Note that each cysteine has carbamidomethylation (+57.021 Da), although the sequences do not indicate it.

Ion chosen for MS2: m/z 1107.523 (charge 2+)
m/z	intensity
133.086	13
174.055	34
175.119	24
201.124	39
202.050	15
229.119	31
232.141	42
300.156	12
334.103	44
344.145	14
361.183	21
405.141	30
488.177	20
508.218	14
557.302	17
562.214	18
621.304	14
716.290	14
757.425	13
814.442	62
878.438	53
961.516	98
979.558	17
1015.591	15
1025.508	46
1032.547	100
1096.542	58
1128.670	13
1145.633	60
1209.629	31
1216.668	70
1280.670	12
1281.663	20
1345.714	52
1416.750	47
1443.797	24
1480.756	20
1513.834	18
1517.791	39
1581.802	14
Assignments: 175.119: y1, 232.141: y2, 361.183: y3, 508.218: y4, 621.304: y5, 878.438: y8, 1025.508: y9, 1096.542: y10, 1209.629: y11, 1280.670: y12, 1480.756: y14, 1581.802: y15, 229.119: b2, 344.145: b3, 562.214: b4, 557.302: y5-CH4SO, 757.425: y7-CH4SO, 814.442: y8-CH4SO, 961.516: y9-CH4SO, 1032.547: y10-CH4SO, 1145.633: y11-CH4SO, 1216.668: y12-CH4SO, 1345.714: y13-CH4SO, 1416.750: y14-CH4SO, 1517.791: y15-CH4SO, 716.290: b6-H2O, 201.124: a2, 405.141: int(DW[+31.9898]A)
Candidate sequences:
* DIDW[+31.9898]ATAEALAFGSLLM[+15.9949]EGR | probable
Cleavages seen: 15 of 19; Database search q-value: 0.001; Residues whose order the peaks leave open: D1-I2, A7-E8, G13-L15

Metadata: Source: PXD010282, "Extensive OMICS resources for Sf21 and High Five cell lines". Species listed for the study: Spodoptera frugiperda and Trichoplusia ni. Sample details: strain: Sf21; material: cells; extract: tryptic peptides, high pH reversed-phase prefractionated; method: MaxQuant Andromeda peak list, HCD FTMS. Enzyme used for proteolysis: trypsin. The peak lists were processed by MaxQuant, which moves fragments of known charge to their 1+ m/z.